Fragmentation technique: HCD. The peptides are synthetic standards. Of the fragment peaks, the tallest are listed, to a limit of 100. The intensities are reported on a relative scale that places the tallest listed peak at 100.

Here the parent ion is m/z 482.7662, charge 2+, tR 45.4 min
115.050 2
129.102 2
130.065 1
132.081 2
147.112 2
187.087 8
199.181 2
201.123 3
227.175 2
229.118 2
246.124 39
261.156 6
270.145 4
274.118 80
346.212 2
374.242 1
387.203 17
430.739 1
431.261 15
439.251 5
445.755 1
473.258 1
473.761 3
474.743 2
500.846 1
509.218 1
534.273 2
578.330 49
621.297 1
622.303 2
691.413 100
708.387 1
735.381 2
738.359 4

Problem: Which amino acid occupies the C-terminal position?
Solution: Lysine, K.

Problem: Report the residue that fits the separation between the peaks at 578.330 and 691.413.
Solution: The gap equals 113.083 and corresponds to leucine or isoleucine (L/I), which has a residue mass of 113.084.

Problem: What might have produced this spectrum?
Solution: SWLFGINK
Match probability: 0.99

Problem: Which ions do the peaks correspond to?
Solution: 147.112 (y1) | 261.156 (y2) | 374.242 (y3) | 431.261 (y4) | 578.330 (y5) | 691.413 (y6) | 346.212 (y6^2+) | 439.251 (y7^2+) | 274.118 (b2) | 387.203 (b3) | 534.273 (b4) | 129.102 (y1-H2O) | 430.739 (y7-NH3^2+) | 246.124 (a2) | 473.761 (precursor-H2O^2+)